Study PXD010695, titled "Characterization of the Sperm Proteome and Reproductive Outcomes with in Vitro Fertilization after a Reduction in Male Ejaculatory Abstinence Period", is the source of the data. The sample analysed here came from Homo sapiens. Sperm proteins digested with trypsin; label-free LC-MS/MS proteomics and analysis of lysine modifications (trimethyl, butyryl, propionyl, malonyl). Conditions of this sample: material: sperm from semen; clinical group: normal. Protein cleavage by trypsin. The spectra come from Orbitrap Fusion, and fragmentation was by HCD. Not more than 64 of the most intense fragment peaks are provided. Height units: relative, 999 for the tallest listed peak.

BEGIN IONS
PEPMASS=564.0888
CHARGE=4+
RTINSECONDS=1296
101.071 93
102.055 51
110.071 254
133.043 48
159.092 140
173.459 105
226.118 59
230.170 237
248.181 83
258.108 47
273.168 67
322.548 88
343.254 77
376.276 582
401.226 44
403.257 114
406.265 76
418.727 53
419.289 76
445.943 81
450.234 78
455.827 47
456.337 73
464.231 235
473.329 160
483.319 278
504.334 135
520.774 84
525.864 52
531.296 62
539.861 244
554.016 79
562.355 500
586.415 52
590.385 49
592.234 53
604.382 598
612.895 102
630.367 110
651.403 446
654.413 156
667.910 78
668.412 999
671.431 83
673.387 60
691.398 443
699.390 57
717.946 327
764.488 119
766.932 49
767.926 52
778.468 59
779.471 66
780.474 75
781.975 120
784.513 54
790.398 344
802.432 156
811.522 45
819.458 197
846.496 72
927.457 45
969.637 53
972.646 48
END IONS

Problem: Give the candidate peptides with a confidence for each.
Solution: (tmt)-HK(tmt)IQLEQVQEWK(tmt) (confident, 99%)

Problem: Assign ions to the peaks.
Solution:
mz,ion
668.412,b7++
604.382,b6++
376.276,y1
562.355,y2
691.398,y3
717.946,b8++
483.319,b4++
110.071,imm H
539.861,b5++
230.170,intact tag
819.458,y4
802.432,y4-NH3
159.092,imm W
781.975,b9++
403.257,b6+++
101.071,imm Q
322.548,b4+++
445.943,b7+++
419.289,b3++
846.496,b10++
273.168,y2-NH3++
673.387,y3-H2O
102.055,imm E
258.108,internal EQ
401.226,y4-H2O++